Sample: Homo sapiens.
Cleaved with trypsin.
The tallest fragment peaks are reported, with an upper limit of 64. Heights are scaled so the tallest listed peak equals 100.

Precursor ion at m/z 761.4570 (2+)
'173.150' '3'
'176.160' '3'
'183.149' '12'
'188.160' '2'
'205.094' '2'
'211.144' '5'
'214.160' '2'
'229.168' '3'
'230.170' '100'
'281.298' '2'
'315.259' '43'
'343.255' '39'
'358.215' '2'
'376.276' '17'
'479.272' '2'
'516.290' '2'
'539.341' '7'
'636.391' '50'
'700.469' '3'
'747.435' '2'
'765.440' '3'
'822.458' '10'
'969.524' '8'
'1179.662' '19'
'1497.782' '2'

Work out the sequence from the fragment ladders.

Given a precursor m/z of 761.4570 and a charge of 2+, the neutral mass equals 1520.899 Da.

Series: y; read from: C-terminus; start: water plus a proton (19.018):
y1 376.276: +357.258 = K(+229.16)
y2 539.341: +163.065 = Y
y3 636.391: +97.050 = P
y4 765.440: +129.049 = E
y5 822.458: +57.018 = G
y6 969.524: +147.066 = F
y8 1179.662: +210.138 = perhaps L/I + P (order unknown)
From the final y ion to the whole peptide (MH+): 342.24 = L/I with the terminal +229.16

b series (read from the N-terminus; start 1.007, a proton):
b1 343.255: +342.248 = L/I with the terminal +229.16
b ion 700.469: +357.214 = an unresolved gap

These singly charged ions give only part of the sequence: [TMT6plex]-L[210.138]FGEPYK[TMT6plex]. Any L could be I.

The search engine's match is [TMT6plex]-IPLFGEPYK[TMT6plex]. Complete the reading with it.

210.138 Da is PL, whose residues add up to 210.137.
Whole peptide: calculated 1520.901 Da, measured 1520.899.

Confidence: almost certain, 99%
Matched peaks:
| m/z | ion |
|---|---|
| 183.15 | int PL-28 |
| 211.14 | int PL |
| 230.17 | cleaved tag |
| 315.26 | a1 |
| 343.26 | b1 |
| 358.22 | int PLF |
| 376.28 | y1 |
| 539.34 | y2 |
| 636.39 | y3 |
| 700.47 | b4 |
| 747.44 | y4-18 |
| 765.44 | y4 |
| 822.46 | y5 |
| 969.52 | y6 |
| 1179.66 | y8 |